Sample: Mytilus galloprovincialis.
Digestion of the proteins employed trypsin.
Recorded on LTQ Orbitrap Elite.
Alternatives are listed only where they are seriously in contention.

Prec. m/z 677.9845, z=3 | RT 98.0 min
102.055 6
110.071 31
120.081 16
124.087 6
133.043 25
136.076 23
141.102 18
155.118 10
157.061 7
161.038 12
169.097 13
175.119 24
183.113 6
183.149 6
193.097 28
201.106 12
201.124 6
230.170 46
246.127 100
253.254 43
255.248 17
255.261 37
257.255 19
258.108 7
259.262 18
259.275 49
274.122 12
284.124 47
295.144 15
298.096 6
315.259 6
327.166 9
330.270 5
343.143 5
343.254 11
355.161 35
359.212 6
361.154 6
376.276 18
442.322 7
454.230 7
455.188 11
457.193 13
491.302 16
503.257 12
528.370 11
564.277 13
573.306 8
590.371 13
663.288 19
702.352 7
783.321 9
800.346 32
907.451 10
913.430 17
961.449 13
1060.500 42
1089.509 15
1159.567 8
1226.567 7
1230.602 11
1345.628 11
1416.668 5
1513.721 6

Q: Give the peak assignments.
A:
ion	m/z
y1 +R	175.119
y5	503.257
y6 +C[Carbamidomethyl]	663.288
y7 +H	800.346
y8 +I	913.430
y9 +F	1060.500
y10 +V	1159.567
y11 +A	1230.602
y12 +D	1345.628
y13 +A	1416.668
y14 +P	1513.721
b2 +C[Carbamidomethyl]L	274.122
b3 +S	361.154
y7-NH3	783.321
b3-H2O	343.143
a1	133.043
a2	246.127
internal ADA	258.108
internal PAD	284.124
internal SAPA	327.166
internal APAD	355.161
internal PADAV	454.230
Imm-H	110.071
Imm-F	120.081

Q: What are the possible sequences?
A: C[Carbamidomethyl]LSSAPADAVFIHC[Carbamidomethyl]GVGDR, probability 0.99

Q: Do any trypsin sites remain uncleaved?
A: No missed cleavages.